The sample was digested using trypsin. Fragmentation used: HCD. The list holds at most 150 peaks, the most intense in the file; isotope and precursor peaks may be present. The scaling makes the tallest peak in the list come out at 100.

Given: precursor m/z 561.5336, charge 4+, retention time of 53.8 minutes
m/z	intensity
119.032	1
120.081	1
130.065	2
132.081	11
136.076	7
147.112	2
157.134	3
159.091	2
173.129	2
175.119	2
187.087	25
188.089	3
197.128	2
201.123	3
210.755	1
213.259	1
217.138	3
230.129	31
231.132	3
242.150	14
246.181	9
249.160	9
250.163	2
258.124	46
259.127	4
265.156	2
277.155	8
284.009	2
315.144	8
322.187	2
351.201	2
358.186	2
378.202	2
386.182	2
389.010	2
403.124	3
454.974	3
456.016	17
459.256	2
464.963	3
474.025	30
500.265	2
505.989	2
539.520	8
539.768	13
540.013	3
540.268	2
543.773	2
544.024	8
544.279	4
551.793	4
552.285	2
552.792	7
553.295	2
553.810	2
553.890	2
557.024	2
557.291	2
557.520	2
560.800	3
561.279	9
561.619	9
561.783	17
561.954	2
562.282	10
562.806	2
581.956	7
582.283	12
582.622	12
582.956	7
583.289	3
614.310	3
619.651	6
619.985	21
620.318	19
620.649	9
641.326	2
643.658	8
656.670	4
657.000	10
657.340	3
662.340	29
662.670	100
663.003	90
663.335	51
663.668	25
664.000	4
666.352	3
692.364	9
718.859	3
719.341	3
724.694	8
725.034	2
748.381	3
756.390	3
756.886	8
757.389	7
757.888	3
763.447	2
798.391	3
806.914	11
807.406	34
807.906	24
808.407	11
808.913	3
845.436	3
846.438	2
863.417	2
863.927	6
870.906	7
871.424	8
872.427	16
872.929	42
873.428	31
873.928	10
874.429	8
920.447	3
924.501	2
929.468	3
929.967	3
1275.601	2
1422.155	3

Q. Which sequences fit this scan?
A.
1. AWGAIMTEADKVSELHQ[+0.9840]EVK: confident

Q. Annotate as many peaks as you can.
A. y1 147.112, imm. W 159.091, a2 230.129, a2 M+1 231.132, GAI internal 242.150, y2 246.181, b2 258.124, b2 M+1 259.127, b3 315.144, a4 358.186, b4 386.182, y19^4+ 543.773, precursor-H2O^4+ 557.024, y15^3+ 582.283, y15^3+ M+1 582.622, y15^3+ M+2 582.956, y15^3+ M+3 583.289, y16^3+ 619.985, y16^3+ M+1 620.318, y16^3+ M+2 620.649, y5 641.326, y17^3+ 643.658, y18^3+ 662.670, y18^3+ M+1 663.003, y18^3+ M+2 663.335, y18^3+ M+3 663.668, y12^2+ 692.364, y19^3+ 724.694, y19^3+ M+1 725.034, y13-NH3^2+ 748.381, y13^2+ 756.886, y13^2+ M+1 757.389, y13^2+ M+2 757.888, y14-H2O^2+ 798.391, y14^2+ 807.406, y14^2+ M+1 807.906, y14^2+ M+2 808.407, y14^2+ M+3 808.913, y15-H2O^2+ 863.927, y15^2+ 872.929, y15^2+ M+1 873.428, y15^2+ M+2 873.928, y15^2+ M+3 874.429, y16-H2O^2+ 920.447, y16^2+ 929.468, y16^2+ M+1 929.967